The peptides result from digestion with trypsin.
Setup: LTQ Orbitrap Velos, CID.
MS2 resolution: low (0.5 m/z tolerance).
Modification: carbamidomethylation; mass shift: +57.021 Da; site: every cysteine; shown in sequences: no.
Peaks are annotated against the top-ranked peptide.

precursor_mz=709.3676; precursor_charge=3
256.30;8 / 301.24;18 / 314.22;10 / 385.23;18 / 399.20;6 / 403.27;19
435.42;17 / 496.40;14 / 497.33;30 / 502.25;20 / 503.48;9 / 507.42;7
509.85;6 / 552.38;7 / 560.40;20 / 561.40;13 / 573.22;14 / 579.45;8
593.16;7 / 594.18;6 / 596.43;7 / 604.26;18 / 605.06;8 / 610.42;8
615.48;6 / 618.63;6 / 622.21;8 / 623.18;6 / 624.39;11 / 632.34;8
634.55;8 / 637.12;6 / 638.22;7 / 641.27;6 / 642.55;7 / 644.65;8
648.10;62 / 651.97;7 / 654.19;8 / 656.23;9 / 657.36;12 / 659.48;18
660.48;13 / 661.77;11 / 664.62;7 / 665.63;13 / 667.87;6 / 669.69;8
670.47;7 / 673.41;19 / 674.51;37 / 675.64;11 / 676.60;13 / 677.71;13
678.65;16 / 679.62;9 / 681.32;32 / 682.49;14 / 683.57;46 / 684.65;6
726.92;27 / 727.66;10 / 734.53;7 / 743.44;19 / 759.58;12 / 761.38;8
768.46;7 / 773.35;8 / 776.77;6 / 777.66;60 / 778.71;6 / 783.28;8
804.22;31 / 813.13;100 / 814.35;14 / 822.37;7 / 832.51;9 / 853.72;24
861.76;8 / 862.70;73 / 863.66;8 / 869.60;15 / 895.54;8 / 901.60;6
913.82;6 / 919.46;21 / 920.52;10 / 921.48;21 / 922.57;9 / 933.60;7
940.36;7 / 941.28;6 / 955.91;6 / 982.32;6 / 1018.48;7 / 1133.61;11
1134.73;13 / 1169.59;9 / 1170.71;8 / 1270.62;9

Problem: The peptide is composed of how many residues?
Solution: Peptide length = 22 residues.

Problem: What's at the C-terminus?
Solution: K, lysine.

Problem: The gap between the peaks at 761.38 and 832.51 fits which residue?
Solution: Gap 71.13: alanine (A), residue mass 71.04.

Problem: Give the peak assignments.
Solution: {"y8": 869.60, "y8²⁺": 435.42, "y13²⁺": 648.10, "y14²⁺ +A": 683.57, "y16²⁺ +TS": 777.66, "y17²⁺ +A": 813.13, "y18²⁺ +V": 862.70, "b4": 403.27, "b5 +V": 502.25, "b6 +A": 573.22, "b8 +TS": 761.38, "b9 +A": 832.51, "b10 +S": 919.46, "b4-H2O": 385.23, "b8-H2O": 743.44, "b7 or y14-H2O²⁺": 674.51, "b10 isotope": 920.52}

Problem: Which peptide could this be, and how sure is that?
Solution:
* [Acetyl]-SDSAVATSASPVAAPPATVEKK (very strong)